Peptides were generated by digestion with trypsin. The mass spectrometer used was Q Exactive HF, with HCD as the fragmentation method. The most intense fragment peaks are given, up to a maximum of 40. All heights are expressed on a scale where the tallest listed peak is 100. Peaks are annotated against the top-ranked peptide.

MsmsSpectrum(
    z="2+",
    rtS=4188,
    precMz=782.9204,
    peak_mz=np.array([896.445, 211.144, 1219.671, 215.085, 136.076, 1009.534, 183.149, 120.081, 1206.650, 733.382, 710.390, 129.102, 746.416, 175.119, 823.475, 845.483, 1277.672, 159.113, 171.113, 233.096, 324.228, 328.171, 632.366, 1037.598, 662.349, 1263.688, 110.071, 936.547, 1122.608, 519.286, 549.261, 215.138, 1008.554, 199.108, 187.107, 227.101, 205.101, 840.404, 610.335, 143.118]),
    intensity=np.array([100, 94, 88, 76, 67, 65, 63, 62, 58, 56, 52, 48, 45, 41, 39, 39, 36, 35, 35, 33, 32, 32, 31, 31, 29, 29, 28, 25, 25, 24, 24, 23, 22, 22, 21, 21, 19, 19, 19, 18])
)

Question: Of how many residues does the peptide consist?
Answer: 14 amino acid residues.

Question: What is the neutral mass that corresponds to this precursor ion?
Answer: Result 1563.826 Da; calc: (m/z − 1.00728) × 2.

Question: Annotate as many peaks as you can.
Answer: 549.261 y5, 662.349 y6 +L, 733.382 y7 +A, 896.445 y8 +Y, 1009.534 y9 +I, 1122.608 y10 +L, 1219.671 y11 +P, 610.335 y11^2, 233.096 b2 +MT, 129.102 y1-H2O, 215.085 b2-H2O, 328.171 b3-H2O, 205.101 a2, 324.228 LPL internal, 136.076 imm Y

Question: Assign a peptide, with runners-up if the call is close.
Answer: MTLPLIYALNNSSK
How sure: confident, 99%

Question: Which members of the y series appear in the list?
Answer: y5, y6, y7, y8, y9, y10 and y11.

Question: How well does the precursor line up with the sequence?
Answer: From the calculated m/z, 782.9238, an error of -4.4 ppm follows.

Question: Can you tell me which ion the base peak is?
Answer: What appears at m/z 896.445 is y8, namely the last 8 residues (YALNNSSK), charge 1+.